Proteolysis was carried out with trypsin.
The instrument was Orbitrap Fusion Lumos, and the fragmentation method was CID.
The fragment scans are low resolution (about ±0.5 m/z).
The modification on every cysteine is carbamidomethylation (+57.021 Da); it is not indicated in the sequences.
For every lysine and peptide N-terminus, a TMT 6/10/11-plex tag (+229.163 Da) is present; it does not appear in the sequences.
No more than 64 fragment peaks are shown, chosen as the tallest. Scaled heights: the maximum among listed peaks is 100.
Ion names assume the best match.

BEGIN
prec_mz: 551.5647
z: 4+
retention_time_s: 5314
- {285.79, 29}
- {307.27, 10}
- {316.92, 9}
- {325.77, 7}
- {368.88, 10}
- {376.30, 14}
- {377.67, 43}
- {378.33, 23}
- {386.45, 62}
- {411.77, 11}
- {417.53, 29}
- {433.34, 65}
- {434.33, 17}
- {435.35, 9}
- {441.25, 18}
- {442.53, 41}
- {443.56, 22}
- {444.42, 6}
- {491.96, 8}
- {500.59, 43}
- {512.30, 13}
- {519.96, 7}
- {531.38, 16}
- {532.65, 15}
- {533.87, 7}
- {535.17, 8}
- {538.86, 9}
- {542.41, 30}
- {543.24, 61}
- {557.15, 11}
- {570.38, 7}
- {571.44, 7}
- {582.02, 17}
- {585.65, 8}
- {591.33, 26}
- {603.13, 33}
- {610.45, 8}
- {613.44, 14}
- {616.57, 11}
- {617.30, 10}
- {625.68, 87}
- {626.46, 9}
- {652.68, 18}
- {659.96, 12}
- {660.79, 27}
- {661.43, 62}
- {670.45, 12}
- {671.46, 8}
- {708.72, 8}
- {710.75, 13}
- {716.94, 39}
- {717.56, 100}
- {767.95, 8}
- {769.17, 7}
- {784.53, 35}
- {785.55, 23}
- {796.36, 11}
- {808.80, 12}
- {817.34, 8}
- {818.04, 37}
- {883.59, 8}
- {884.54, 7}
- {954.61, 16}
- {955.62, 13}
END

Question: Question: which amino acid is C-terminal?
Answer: Residue: lysine (K).

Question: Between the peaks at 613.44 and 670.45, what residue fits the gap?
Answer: Here the gap is 57.01, a match for glycine (G) with its residue mass of 57.02.

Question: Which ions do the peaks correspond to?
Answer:
376.30,y1 +K
433.34,y2 +G
570.38,y3 +H
285.79,y3^2
386.45,y5^2 +SN
500.59,y7^2 +LD
625.68,y9^2 +HI
417.53,y9^3
660.79,y10^2 +A
441.25,y10^3
710.75,y11^2 +V
512.30,y12^3 +N
796.36,y13^2 +G
542.41,b4
613.44,b5 +A
670.45,b6 +G
784.53,b7 +N
883.59,b8 +V
954.61,b9 +A
603.13,b11^2 +HI
716.94,b13^2 +LD
591.33,b16^3 +SNH
434.33,y2 iso1

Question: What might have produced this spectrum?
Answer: GGVVAGNVAHILDSNHGK
Certainty: secure, 99%

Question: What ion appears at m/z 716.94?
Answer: What appears at m/z 716.94 is b13^2, namely the first 13 residues (GGVVAGNVAHILD), charge 2+.